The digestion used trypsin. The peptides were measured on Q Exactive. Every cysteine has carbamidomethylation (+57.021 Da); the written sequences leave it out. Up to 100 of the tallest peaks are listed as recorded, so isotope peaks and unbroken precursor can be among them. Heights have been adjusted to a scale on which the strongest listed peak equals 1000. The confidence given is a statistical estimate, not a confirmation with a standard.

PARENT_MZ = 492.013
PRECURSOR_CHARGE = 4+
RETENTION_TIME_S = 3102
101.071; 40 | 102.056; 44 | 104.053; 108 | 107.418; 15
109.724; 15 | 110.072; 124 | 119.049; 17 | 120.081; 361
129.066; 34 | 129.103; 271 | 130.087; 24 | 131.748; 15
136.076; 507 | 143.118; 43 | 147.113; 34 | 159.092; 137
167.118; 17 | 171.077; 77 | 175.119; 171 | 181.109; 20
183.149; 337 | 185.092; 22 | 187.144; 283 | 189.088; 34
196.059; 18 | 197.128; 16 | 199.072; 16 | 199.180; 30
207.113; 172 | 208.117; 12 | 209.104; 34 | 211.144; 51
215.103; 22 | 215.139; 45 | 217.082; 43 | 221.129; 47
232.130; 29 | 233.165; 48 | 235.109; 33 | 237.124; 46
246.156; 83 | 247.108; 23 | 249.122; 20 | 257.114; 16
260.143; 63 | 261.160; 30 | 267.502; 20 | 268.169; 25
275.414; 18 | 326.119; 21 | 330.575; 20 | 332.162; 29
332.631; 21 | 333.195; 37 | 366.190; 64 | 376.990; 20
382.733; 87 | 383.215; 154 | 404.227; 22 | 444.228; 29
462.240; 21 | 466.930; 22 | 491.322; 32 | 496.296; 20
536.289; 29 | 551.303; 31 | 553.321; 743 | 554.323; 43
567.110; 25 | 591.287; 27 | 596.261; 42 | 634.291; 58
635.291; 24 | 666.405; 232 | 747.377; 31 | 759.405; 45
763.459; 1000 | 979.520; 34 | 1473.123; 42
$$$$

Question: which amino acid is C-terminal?
The residue is arginine (R).

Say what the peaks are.
175.119 (y1 +R) | 246.156 (y2 +A) | 383.215 (y3 +H) | 496.296 (y4 +I) | 553.321 (y5 +G) | 666.405 (y6 +I) | 763.459 (y7 +P) | 260.143 (b2 +MK) | 366.190 (y3-NH3) | 536.289 (y5-NH3) | 333.195 (a3) | 181.109 (int(HA-CO)) | 183.149 (int(PI-CO)) | 187.144 (int(TI-CO)) | 189.088 (int(TD-CO)) | 197.128 (int(TI-H2O)) | 199.072 (int(TD-H2O)) | 209.104 (int(HA)) | 211.144 (int(PI)) | 215.139 (int(TI)) | 217.082 (int(TD)) | 221.129 (int(TF-CO)) | 249.122 (int(TF)) | 104.053 (imm. M) | 110.072 (imm. H) | 120.081 (imm. F) | 136.076 (imm. Y) | 554.323 (y5 isotope)

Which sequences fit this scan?
MKTFTYTITDPIGIHAR
How sure: almost certain